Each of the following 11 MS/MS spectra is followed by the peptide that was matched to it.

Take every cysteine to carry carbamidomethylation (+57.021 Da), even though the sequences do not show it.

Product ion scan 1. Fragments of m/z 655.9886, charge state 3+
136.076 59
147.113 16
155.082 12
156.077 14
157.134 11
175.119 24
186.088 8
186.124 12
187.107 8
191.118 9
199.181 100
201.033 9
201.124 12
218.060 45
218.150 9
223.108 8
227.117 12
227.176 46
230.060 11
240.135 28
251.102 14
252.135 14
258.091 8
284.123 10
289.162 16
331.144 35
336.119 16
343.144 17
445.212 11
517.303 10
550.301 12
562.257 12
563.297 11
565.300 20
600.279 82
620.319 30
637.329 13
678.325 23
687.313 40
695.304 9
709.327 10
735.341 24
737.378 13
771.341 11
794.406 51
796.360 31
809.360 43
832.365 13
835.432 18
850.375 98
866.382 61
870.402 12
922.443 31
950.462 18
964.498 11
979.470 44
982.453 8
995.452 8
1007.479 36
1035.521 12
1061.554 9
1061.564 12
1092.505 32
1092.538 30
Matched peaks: 147.113 (y1 +K), 218.150 (y2 +A), 517.303 (y5 +GLE), 737.378 (y7 +GY), 794.406 (y8 +G), 964.498 (y10 +GI), 1061.564 (y11 +P), 155.082 (b2 +GP), 284.123 (b3 +E), 201.124 (y2-NH3), 136.076 (imm. Y)
Matches:
1) GPEGLSYNSPGIGGYGLEAK 90%
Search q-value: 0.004
From protein: ABC transporter domain-containing protein (SMACR_04489, A0A8S8ZZH6)
Observed mass: 1964.944 Da
Probable co-eluting peptide: FVGHTNDVLSVSFSADNR [z=3] - 175.119 (y1), 289.162 (y2), 562.257 (y5), 709.327 (y6), 771.341 (b7), 796.360 (y7)

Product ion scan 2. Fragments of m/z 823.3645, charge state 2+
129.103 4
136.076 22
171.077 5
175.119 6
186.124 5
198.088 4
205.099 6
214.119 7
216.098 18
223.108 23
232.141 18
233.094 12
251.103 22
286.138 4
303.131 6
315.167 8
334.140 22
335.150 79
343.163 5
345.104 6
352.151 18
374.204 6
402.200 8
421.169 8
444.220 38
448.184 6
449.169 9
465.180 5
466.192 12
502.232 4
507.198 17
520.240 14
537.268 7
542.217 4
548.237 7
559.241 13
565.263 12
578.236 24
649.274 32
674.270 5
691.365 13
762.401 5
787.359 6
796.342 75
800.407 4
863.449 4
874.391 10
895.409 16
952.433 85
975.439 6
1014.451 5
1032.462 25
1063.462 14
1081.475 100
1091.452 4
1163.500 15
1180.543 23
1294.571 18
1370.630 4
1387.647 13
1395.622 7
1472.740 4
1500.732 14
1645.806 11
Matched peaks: 175.119 (y1 +R), 335.150 (y2 +C), 507.198 (y4 +GD), 578.236 (y5 +A), 649.274 (y6 +A), 796.342 (y7 +F), 895.409 (y8 +V), 952.433 (y9 +G), 1081.475 (y10 +E), 1180.543 (y11 +V), 1395.622 (y13 +TN), 251.103 (b2 +YS), 352.151 (b3 +T), 466.192 (b4 +N), 565.263 (b5 +V), 1063.462 (y10-H2O), 233.094 (b2-H2O), 334.140 (b3-H2O), 448.184 (b4-H2O), 449.169 (b4-NH3), 548.237 (b5-NH3), 223.108 (a2), 537.268 (a5), 186.124 (int NV-CO), 198.088 (int TN-H2O), 214.119 (int NV), 216.098 (int TN), 286.138 (int VEG), 303.131 (int STN), 315.167 (int TNV), 343.163 (int NVE), 402.200 (int STNV), 136.076 (imm. Y)
Matches:
1) YSTNVEGVFAAGDCR 99%
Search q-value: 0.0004
From protein: Glutamate synthase [NADH] (SMACR_02431, A0A8S8ZNE8)
Observed mass: 1644.714 Da

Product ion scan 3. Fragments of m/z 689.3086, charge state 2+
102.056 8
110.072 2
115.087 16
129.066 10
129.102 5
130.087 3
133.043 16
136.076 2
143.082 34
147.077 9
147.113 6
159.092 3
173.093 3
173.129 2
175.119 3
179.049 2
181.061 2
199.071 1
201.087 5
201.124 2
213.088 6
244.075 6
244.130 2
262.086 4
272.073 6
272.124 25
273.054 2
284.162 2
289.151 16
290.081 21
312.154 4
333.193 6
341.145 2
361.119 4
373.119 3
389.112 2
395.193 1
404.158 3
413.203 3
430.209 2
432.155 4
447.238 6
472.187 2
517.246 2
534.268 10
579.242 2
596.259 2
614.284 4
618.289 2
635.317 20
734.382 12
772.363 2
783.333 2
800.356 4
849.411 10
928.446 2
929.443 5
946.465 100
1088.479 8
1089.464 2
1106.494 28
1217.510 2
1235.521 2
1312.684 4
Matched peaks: 147.113 (y1 +K), 333.193 (y2 +W), 447.238 (y3 +N), 534.268 (y4 +S), 635.317 (y5 +T), 734.382 (y6 +V), 849.411 (y7 +D), 946.465 (y8 +P), 1106.494 (y9 +C), 143.082 (b2 +AA), 272.124 (b3 +E), 432.155 (b4 +C), 129.102 (y1-H2O), 130.087 (y1-NH3), 430.209 (y3-NH3), 517.246 (y4-NH3), 618.289 (y5-NH3), 928.446 (y8-H2O), 929.443 (y8-NH3), 1088.479 (y9-H2O), 1089.464 (y9-NH3), 115.087 (a2), 244.130 (a3), 404.158 (a4), 173.093 (int AE-CO), 173.129 (int VT-CO), 201.087 (int AE), 201.124 (int VT), 213.088 (int PD), 262.086 (int EC-CO), 272.073 (int EC-H2O), 290.081 (int EC), 312.154 (int PDV), 361.119 (int AEC), 373.119 (int CPD), 413.203 (int PDVT), 472.187 (int CPDV), 102.056 (imm. E), 133.043 (imm. C(cam)), 159.092 (imm. W)
Matches:
1) AAECPDVTSNWK 99%
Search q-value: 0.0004
From protein: 1,3-beta-glucanosyltransferase (SMACR_05105, A0A8S8ZMX4)
Observed mass: 1376.603 Da

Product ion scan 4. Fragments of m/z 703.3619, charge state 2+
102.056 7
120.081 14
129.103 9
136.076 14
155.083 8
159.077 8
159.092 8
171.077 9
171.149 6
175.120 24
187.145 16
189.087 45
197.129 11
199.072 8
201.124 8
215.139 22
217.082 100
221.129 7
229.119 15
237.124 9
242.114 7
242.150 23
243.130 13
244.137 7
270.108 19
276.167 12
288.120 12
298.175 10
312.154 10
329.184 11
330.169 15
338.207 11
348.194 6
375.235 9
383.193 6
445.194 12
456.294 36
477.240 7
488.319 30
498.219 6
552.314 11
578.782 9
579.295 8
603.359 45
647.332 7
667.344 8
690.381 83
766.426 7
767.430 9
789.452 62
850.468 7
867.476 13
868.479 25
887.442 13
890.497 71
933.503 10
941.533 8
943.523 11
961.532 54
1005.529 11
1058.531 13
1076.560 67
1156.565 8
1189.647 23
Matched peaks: 175.120 (y1 +R), 276.167 (y2 +T), 375.235 (y3 +V), 488.319 (y4 +I), 690.381 (y6 +SD), 789.452 (y7 +V), 890.497 (y8 +T), 961.532 (y9 +A), 1076.560 (y10 +D), 1189.647 (y11 +L), 217.082 (b2 +SE), 330.169 (b3 +L), 445.194 (b4 +D), 943.523 (y9-H2O), 199.072 (b2-H2O), 312.154 (b3-H2O), 498.219 (b5-H2O), 189.087 (a2), 201.124 (int TV), 229.119 (int LD), 270.108 (int DAT-H2O), 288.120 (int DAT), 102.056 (imm. E)
Matches:
1) SELDATVSDIVTR 99%
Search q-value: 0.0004
From protein: Uncharacterized protein (SMACR_01474, A0A8S8ZUC3)
Observed mass: 1404.709 Da

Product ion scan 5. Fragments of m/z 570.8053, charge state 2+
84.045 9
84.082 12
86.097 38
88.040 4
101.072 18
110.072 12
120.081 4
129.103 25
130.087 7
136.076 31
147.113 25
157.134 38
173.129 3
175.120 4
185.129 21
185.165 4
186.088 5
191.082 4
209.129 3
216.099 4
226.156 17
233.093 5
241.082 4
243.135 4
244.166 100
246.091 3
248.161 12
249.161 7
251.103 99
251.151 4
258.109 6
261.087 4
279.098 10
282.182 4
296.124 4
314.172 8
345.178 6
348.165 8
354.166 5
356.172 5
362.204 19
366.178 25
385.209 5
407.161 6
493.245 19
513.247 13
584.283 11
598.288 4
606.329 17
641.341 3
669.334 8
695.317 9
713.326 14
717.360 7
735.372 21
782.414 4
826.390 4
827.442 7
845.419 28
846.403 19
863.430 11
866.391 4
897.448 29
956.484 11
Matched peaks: 147.113 (y1 +K), 244.166 (y2 +P), 827.442 (y7), 956.484 (y8 +E), 185.129 (b2 +AL), 314.172 (b3 +E), 385.209 (b4 +A), 669.334 (b6 +FH), 782.414 (b7 +L), 897.448 (b8 +D), 129.103 (y1-H2O), 130.087 (y1-NH3), 226.156 (y2-H2O), 157.134 (a2), 641.341 (a6), 356.172 (int AFH), 366.178 (int HLD), 513.247 (int FHLD), 84.045 (imm. E-H2O), 84.082 (imm. K-NH3), 86.097 (imm. L/I), 88.040 (imm. D), 110.072 (imm. H), 120.081 (imm. F)
Matches:
1) ALEAFHLDPK 99%
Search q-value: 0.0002
From protein: Serine hydroxymethyltransferase (SMACR_03713, A0A8S9A4H1)
Observed mass: 1139.596 Da

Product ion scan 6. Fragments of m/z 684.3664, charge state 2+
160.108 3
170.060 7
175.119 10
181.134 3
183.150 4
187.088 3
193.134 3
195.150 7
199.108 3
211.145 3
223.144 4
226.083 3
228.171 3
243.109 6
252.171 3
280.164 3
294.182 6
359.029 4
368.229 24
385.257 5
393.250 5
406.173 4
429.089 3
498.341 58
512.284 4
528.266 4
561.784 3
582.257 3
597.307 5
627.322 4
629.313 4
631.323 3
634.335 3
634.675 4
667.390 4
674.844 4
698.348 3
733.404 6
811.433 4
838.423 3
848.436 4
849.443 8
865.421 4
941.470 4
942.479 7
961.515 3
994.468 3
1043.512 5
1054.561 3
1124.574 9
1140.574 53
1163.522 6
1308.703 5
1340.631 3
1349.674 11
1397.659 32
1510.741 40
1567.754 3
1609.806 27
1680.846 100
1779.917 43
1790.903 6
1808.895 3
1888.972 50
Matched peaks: 512.284 (y4), 698.348 (y6 +AD), 811.433 (y7 +L), 942.479 (y8 +M), 1043.512 (y9 +T), 1140.574 (y10 +P), 228.171 (b2 +KV), 561.784 (y10-H2O(2+)), 211.145 (b2-NH3)
Matches:
1) KVPTMLADHVEK 90%
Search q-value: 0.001
From protein: Acetyl-CoA hydrolase (SMACR_09176, A0A8S8ZFY2)
Observed mass: 1366.718 Da

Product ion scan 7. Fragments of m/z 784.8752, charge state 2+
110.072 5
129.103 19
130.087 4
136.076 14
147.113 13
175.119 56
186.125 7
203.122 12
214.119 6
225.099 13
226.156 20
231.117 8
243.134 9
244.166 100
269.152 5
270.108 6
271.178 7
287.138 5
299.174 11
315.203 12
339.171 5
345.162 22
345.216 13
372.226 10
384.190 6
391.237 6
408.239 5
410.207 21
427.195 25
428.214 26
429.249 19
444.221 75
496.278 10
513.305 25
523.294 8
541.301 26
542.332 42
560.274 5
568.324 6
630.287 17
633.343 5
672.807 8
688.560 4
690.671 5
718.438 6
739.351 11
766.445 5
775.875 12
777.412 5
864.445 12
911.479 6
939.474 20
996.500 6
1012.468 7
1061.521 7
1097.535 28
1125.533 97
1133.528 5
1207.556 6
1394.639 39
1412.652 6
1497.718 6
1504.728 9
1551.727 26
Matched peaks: 147.113 (y1 +K), 777.412 (y9), 864.445 (y10 +S), 1125.533 (y12 +NM(ox)), 231.117 (b2 +MV), 345.162 (b3 +N), 129.103 (y1-H2O), 130.087 (y1-NH3), 1061.521 (y12-CH4SO), 1207.556 (y13-NH3), 203.122 (a2), 775.875 (precursor-H2O(2+))
Matches:
1) MVNVNM(ox)SSGTGSGIAK 90%
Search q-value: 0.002
From protein: F-actin-capping protein subunit alpha (SMACR_06334, A0A8S8ZZZ7)
Observed mass: 1567.736 Da

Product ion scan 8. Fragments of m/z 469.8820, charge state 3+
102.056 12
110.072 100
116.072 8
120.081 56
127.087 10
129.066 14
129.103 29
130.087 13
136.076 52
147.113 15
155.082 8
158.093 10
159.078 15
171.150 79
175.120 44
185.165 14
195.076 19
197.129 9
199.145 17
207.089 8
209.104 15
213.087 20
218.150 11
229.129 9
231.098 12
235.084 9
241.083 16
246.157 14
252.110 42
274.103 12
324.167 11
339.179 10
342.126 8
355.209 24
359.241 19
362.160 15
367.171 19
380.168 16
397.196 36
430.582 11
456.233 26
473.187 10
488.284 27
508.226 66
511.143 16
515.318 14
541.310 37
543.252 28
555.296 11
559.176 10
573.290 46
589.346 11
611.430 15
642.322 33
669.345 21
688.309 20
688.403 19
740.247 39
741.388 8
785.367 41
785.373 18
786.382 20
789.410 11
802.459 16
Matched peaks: 147.113 (y1 +K), 218.150 (y2 +A), 355.209 (y3 +H), 541.310 (y5 +SV), 129.103 (y1-H2O), 130.087 (y1-NH3), 241.083 (b2-H2O), 342.126 (b3-H2O), 102.056 (a1), 231.098 (a2), 274.103 (int TGD), 324.167 (int SVH), 110.072 (imm. H), 120.081 (imm. F)
Matches:
1) EETGDSTFSVHAK 90%
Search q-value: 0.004
From protein: Protein transport protein SEC31 (SMACR_06728, A0A8S8ZL78)
Observed mass: 1406.624 Da

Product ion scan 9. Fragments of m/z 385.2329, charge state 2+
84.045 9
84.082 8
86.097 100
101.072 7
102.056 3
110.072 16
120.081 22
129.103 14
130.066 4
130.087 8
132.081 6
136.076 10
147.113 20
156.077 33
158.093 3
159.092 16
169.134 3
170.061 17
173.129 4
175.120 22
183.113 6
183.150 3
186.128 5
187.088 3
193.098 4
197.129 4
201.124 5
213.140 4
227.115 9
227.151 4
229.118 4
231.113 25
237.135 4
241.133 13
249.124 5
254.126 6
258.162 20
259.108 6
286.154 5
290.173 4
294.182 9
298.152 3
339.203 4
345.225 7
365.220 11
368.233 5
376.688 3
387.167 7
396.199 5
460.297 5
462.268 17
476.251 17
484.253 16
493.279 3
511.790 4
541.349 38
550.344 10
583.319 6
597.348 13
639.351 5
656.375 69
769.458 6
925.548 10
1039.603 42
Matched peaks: 175.120 (y1 +R), 345.225 (y3 +IG), 541.349 (y5 +PV), 656.375 (y6 +D), 229.118 (b2 +ID), 158.093 (y1-NH3), 639.351 (y6-NH3), 201.124 (a2), 769.458 (precursor), 86.097 (imm. L/I)
Matches:
1) IDPVIGR 95%
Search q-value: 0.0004
From protein: Clp R domain-containing protein (SMACR_08097, A0A8S8ZQW4)
Observed mass: 768.451 Da

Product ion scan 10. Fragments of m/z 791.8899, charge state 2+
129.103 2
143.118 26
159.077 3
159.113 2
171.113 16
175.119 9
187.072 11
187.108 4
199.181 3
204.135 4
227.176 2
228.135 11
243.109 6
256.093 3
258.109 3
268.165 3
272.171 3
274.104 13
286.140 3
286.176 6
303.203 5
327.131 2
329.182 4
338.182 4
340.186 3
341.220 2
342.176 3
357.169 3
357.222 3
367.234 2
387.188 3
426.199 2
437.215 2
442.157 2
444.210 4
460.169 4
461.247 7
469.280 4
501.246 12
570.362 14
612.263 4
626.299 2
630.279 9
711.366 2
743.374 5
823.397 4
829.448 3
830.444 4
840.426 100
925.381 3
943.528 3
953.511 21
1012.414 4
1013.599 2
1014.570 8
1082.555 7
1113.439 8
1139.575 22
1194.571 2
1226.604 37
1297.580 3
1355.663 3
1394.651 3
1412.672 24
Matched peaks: 175.119 (y1 +R), 338.182 (y2 +Y), 501.246 (y3 +Y), 743.374 (y5 +LE), 1139.575 (y9), 1226.604 (y10 +S), 1355.663 (y11 +E), 1412.672 (y12 +G), 171.113 (b2 +AV), 228.135 (b3 +G), 444.210 (b5 +ES), 630.279 (b7 +GE), 823.397 (y6-NH3), 1394.651 (y12-H2O), 426.199 (b5-H2O), 612.263 (b7-H2O), 143.118 (a2), 159.077 (int GE-CO), 187.072 (int GE), 256.093 (int GES-H2O), 274.104 (int GES), 286.140 (int VGE), 340.186 (int EIP), 387.188 (int SGEI)
Matches:
1) AVGESGEIPLEYYR 99%
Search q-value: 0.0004
From protein: UDP-glucose 4-epimerase (SMACR_01166, A0A8S8ZHJ5)
Observed mass: 1581.765 Da

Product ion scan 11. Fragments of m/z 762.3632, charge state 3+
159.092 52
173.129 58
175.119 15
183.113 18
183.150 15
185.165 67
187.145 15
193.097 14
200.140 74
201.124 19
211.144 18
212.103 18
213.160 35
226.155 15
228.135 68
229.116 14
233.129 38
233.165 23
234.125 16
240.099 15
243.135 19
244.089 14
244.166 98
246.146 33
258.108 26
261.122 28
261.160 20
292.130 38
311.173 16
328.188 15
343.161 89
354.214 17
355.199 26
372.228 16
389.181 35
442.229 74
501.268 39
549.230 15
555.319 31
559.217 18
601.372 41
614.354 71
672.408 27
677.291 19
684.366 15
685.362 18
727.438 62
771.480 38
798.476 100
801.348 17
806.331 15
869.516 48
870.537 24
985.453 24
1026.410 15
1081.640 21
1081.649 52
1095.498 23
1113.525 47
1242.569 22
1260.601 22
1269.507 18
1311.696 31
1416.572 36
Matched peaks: 244.166 (y2 +PK), 372.228 (y3 +Q), 501.268 (y4 +E), 614.354 (y5 +L), 727.438 (y6 +L), 798.476 (y7 +A), 869.516 (y8 +A), 292.130 (b3 +AGY), 549.230 (b5 +QE), 677.291 (b6 +Q), 806.331 (b7 +E), 1026.410 (b9 +GY), 1269.507 (b11 +EN), 1416.572 (b12 +F), 226.155 (y2-H2O), 354.214 (y3-H2O), 355.199 (y3-NH3)
Matches:
1) AGYQEQEGYENFAALLEQPK 99%
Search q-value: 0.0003
From protein: Protein transport protein SEC23 (SMACR_04008, A0A8S8ZPE0)
Observed mass: 2284.068 Da

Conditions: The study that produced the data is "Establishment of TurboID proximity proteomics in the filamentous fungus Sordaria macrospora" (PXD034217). Sample source (organism): Sordaria macrospora. Cleaved with trypsin. Run on Q Exactive HF. These are deconvoluted peaks, so an ion of higher charge, the precursor included, can appear at its 1+ m/z.